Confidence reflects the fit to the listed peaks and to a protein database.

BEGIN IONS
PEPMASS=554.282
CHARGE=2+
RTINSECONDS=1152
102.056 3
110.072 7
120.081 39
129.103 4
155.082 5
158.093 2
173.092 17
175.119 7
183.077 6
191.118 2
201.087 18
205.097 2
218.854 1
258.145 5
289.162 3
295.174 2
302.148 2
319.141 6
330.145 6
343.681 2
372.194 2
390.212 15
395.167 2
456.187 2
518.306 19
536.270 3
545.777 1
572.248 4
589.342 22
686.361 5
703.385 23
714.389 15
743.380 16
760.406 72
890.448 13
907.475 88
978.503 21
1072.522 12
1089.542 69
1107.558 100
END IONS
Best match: EAFGNAKTNR (99%)
Mods: none | Explained intensity: 76% | Bonds covered: 8 of 9 | From protein: Unconventional myosin-Id (MYO1D, O94832) | Residues the ladder does not order: E1-A2
Interpreted peaks: a1 at 102.056 | imm. F at 120.081 | y1-17 at 158.093 | a2 at 173.092 | y1 at 175.119 | b2-18 at 183.077 | b2 at 201.087 | FG internal at 205.097 | y2 at 289.162 | y5^2 at 295.174 | FGN internal at 319.141 | b3-18 at 330.145 | y6-17^2 at 343.681 | y3 at 390.212 | y4 at 518.306 | b6-18 at 572.248 | y5 at 589.342 | y6-17 at 686.361 | y6 at 703.385 | y7-17 at 743.380 | y7 at 760.406 | y8-17 at 890.448 | y8 at 907.475 | p at 1107.558

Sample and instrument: The sample analysed here came from Homo sapiens. Sample conditions: extract: MHC class I immunoprecipitated peptides. Data were acquired on peptides that had not been treated with a protease. Spectra from orbitrap.